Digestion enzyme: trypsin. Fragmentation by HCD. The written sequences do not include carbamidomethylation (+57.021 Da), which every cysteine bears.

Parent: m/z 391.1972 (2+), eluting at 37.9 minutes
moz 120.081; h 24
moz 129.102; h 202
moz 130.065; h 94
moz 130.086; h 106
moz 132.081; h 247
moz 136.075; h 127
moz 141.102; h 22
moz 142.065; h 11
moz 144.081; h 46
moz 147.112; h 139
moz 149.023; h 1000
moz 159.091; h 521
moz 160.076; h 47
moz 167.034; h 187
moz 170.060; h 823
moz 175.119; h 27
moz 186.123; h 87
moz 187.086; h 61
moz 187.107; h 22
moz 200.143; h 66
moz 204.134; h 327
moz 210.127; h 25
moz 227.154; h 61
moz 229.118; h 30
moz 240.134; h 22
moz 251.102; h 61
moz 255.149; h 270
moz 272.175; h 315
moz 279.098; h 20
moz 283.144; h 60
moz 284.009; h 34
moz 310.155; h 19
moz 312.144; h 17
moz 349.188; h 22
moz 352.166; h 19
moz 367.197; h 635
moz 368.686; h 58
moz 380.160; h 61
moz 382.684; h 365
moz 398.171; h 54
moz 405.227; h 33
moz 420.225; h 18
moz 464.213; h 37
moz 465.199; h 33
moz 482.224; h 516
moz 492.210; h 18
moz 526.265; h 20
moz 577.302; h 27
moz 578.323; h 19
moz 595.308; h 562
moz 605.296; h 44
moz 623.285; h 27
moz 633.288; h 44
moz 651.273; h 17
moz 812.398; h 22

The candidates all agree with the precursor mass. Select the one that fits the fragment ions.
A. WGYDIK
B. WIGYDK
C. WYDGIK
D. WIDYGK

Which one? D, WIDYGK.

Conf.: high
Marked peaks: y1-H2O = 129.10 | y1-NH3 = 130.09 | immonium Y = 136.08 | y1 = 147.11 | immonium W = 159.09 | y2-H2O = 186.12 | y2-NH3 = 187.11 | y2 = 204.13 | internal-ID = 229.12 | internal-DY-CO = 251.10 | a2 = 272.18 | internal-DY = 279.10 | y3-H2O = 349.19 | y3 = 367.20 | prec-NH3 2+ = 382.68 | y4-H2O = 464.21 | y4-NH3 = 465.20 | y4 = 482.22 | y5-H2O = 577.30 | y5 = 595.31